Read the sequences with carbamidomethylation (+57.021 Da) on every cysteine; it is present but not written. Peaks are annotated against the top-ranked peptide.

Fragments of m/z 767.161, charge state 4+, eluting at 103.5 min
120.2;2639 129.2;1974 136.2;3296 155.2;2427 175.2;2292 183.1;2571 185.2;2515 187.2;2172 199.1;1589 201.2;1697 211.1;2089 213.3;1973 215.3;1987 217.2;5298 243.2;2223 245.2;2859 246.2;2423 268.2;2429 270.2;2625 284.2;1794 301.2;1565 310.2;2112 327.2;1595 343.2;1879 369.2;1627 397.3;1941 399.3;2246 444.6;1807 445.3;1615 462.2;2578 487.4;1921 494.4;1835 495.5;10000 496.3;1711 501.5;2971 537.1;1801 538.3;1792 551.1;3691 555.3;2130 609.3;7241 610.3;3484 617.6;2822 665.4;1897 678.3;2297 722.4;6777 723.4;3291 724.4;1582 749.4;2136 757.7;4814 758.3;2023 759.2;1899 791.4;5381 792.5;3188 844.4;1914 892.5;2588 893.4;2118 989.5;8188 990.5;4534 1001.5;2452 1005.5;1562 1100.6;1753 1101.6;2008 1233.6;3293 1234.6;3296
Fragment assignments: Imm-F 120.2, Imm-Y 136.2, y1 175.2, b2 185.2, y2 246.2, y4 462.2, y9^2+ 495.5, b9^2+ 501.5, b10^2+ 551.1, y5 609.3, y5 isotope 610.3, b6 678.3, y6 722.4, y6 isotope 723.4, b14^2+ 757.7, b7 791.4, b7 isotope 792.5, y8 892.5, y9 989.5, y9 isotope 990.5, b9 1001.5, b10 1100.6, y11 1233.6
Sequence: LANQHNIPLVIDNAYGVPFPGIIFSEAR
Conf.: 90%
Next best: none close
Elemental formula: C142H217N37O39; Calculated mass: 3064.6134 Da; Residues whose order the peaks leave open: L1-A2, N3-N6, P8-L9, I11-A14, Y15-V17, P18-F19, G21-I22, S25-E26

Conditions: The sample originates from Salmonella phage SPN3US. The sample: material: cells; medium: M9CA medium with glucose. Proteins were proteolysed with trypsin. These spectra were measured on Orbitrap Fusion Lumos. Fragment masses are of low resolution, good to about 0.5 m/z.